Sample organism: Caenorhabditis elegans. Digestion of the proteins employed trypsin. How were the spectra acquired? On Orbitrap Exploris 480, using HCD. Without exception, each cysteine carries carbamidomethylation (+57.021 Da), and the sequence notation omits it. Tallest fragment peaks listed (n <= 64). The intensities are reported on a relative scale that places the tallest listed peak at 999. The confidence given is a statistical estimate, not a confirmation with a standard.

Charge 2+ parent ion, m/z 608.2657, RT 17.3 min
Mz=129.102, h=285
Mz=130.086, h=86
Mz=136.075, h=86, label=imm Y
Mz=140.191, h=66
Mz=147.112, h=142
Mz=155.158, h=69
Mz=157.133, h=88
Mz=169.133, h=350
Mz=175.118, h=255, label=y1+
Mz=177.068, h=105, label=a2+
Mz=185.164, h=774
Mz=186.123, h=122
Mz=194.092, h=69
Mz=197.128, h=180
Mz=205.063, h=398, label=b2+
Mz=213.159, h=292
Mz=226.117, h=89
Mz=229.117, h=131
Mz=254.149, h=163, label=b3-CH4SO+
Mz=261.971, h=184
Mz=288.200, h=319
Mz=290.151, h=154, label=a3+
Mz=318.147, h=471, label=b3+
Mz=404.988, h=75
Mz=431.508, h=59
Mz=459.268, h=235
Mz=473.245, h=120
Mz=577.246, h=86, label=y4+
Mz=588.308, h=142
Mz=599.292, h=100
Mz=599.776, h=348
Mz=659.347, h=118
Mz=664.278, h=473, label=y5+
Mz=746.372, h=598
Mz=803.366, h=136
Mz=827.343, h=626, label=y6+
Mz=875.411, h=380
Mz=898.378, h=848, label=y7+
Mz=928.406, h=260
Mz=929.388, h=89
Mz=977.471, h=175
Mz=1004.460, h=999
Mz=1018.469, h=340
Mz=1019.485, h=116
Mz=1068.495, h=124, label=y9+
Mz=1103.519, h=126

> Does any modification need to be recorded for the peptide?
Yes, it bears oxidation on M1.

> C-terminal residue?
Arginine, R.

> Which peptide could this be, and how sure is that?
M[Oxidation]GLAYSCQNR
Conf.: 0.99

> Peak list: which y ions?
y1, y4, y5, y6, y7 and y9.

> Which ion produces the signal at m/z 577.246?
Peak m/z 577.246 -> y4+: the last 4 residues (CQNR), charge 1+.

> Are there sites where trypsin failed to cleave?
No.